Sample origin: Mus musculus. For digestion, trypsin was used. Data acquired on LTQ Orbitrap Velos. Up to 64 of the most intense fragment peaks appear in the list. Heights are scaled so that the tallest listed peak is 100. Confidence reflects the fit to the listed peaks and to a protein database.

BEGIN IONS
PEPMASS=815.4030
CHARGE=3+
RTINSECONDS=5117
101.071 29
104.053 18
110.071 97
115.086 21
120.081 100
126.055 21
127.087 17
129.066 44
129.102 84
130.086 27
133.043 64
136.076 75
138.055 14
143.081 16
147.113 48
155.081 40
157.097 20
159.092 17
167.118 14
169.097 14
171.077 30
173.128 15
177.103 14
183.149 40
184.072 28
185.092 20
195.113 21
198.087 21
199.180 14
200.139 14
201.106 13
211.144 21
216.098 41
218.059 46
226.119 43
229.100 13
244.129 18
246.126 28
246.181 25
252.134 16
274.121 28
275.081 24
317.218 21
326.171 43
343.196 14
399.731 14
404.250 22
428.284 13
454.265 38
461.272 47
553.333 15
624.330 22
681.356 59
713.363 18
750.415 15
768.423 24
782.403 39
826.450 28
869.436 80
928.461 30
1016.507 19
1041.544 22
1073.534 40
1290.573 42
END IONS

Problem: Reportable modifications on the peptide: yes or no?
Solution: Yes, specifically carbamidomethylation on C9 and carbamidomethylation on C13.

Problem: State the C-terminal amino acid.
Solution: Lysine (K)

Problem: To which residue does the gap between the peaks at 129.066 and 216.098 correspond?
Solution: Gap 87.032: serine (S), residue mass 87.032.

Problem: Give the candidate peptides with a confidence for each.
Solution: GASPLDKVC(cam)LIGC(cam)GFSTGYGSAVK (near certain, 99%)

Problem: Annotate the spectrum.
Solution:
m/z 147.113: y1
m/z 246.181: y2
m/z 317.218: y3
m/z 404.250: y4
m/z 461.272: y5
m/z 624.330: y6
m/z 681.356: y7
m/z 782.403: y8
m/z 869.436: y9
m/z 1016.507: y10
m/z 1073.534: y11
m/z 1290.573: y13
m/z 129.066: b2
m/z 216.098: b3
m/z 768.423: b8
m/z 928.461: b9
m/z 1041.544: b10
m/z 129.102: y1-H2O
m/z 130.086: y1-NH3
m/z 198.087: b3-H2O
m/z 750.415: b8-H2O
m/z 101.071: a2
m/z 157.097: int SP-CO
m/z 183.149: int PL-CO
m/z 185.092: int SP
m/z 211.144: int PL
m/z 218.059: int GC(cam)
m/z 244.129: int DK
m/z 246.126: int C(cam)L-CO
m/z 274.121: int C(cam)L
m/z 275.081: int GC(cam)G
m/z 326.171: int PLD
m/z 343.196: int DKV
m/z 454.265: int PLDK
m/z 553.333: int PLDKV
m/z 713.363: int PLDKVC(cam)
m/z 120.081: imm. F
m/z 133.043: imm. C(cam)
m/z 136.076: imm. Y

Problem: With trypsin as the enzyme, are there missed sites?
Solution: It contains 1, located after K7.

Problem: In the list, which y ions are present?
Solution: y1, y2, y3, y4, y5, y6, y7, y8, y9, y10, y11 and y13.

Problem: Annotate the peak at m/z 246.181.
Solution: The peak at m/z 246.181 is assigned to y2, which represents the last 2 residues (VK), charge 1+.

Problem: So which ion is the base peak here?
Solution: m/z 120.081 is identified as imm. F, representing the immonium ion of phenylalanine.